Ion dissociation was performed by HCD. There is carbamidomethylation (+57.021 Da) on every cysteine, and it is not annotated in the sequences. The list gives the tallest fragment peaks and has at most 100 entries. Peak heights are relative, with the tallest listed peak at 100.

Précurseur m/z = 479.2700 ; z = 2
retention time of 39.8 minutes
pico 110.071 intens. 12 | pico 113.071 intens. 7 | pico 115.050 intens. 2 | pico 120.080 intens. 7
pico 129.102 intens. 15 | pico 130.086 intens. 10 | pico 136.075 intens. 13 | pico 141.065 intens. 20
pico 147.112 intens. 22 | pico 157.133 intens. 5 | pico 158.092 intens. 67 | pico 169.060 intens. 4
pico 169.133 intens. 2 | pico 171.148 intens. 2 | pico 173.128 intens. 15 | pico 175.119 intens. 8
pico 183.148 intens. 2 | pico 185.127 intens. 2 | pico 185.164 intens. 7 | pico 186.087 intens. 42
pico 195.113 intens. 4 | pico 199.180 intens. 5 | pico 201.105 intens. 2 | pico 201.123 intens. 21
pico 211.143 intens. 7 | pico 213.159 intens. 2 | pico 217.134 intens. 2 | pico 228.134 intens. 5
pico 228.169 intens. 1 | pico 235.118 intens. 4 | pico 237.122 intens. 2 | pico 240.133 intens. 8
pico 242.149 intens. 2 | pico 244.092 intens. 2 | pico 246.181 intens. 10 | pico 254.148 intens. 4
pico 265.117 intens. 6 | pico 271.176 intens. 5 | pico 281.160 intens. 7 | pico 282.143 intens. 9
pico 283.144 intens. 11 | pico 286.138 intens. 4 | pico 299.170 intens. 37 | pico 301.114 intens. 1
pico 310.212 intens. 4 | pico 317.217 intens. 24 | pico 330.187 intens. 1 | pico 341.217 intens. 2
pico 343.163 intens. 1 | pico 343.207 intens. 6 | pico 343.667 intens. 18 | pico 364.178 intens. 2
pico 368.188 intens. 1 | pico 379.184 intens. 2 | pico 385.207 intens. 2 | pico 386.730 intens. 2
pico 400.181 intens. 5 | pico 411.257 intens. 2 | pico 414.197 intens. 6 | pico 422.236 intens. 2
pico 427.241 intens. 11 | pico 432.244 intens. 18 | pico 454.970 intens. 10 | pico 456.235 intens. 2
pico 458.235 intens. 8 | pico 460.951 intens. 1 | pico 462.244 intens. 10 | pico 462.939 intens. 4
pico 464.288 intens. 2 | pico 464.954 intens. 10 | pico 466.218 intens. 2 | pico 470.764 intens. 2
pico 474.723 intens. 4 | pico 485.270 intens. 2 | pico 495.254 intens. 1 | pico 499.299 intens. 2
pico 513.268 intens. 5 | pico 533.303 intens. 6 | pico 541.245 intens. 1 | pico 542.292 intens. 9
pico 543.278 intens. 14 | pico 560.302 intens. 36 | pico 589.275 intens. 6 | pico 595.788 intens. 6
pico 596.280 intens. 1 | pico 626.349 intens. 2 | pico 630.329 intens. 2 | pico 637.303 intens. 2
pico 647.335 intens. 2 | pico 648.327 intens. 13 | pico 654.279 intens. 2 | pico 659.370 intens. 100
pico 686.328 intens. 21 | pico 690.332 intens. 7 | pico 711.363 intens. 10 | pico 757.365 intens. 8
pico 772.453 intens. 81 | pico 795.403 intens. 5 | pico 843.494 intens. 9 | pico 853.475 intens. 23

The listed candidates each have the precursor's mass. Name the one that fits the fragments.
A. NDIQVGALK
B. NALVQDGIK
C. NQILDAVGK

Answer: B
The counts of b and y ions that match are 3 for A, 11 for B and 2 for C.

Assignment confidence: near certain, 99%
Fragment matches:
* 659.370 = y6
* 772.453 = y7
* 158.092 = a2
* 186.087 = b2
* 299.170 = b3
* 560.302 = y5
* 317.217 = y3
* 147.112 = y1
* 432.244 = y4
* 129.102 = y1-H2O
* 543.278 = y5-NH3
* 130.086 = y1-NH3
* 843.494 = y8
* 542.292 = y5-H2O
* 282.143 = b3-NH3
* 281.160 = b3-H2O
* 185.164 = int LV-CO
* 414.197 = int QDGI
* 157.133 = int AL-CO
* 400.181 = int VQDG
* 271.176 = a3
* 228.134 = int VQ
* 286.138 = int DGI
* 169.060 = b2-NH3
* 185.127 = int AL
* 213.159 = int LV
* 386.730 = y7++
* 244.092 = int QD
* 341.217 = int LVQ
* 301.114 = int QDG
* 330.187 = y6++